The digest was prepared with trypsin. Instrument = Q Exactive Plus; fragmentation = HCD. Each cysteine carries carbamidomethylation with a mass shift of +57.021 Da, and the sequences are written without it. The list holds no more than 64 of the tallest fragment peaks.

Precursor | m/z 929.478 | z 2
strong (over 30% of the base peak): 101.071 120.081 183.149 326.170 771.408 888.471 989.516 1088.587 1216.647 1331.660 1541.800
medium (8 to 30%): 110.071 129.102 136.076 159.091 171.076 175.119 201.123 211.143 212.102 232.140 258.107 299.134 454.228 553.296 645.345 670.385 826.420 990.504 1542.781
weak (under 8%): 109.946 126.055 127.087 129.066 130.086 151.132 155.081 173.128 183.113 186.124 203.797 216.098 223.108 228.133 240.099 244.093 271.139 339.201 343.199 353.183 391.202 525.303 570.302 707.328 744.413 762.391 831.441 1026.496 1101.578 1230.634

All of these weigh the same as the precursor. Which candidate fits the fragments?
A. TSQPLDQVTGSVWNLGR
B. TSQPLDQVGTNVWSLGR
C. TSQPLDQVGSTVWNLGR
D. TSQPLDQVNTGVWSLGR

Best fit: A
The b and y ion matches total 12 for A, 9 for B, 10 for C and 8 for D.

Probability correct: 99%
Fragment annotation: imm(Q) at 101.071, imm(W) at 159.091, b_2-H2O at 171.076, internal VT-CO at 173.128, y_1 at 175.119, internal VT-H2O at 183.113, internal PL-CO at 183.149, internal VT at 201.123, internal PL at 211.143, internal SQ at 216.098, internal QV at 228.133, y_2 at 232.140, internal DQ at 244.093, b_3-H2O at 299.134, internal PLD at 326.170, internal QPL at 339.201, internal QPLD at 454.228, internal PLDQV at 553.296, y_5 at 645.345, y_6 at 744.413, y_14-H2O(2+) at 762.391, y_14(2+) at 771.408, y_15-H2O(2+) at 826.420, y_7 at 831.441, y_8 at 888.471, y_9 at 989.516, y_10 at 1088.587, y_11 at 1216.647, y_12 at 1331.660, y_14 at 1541.800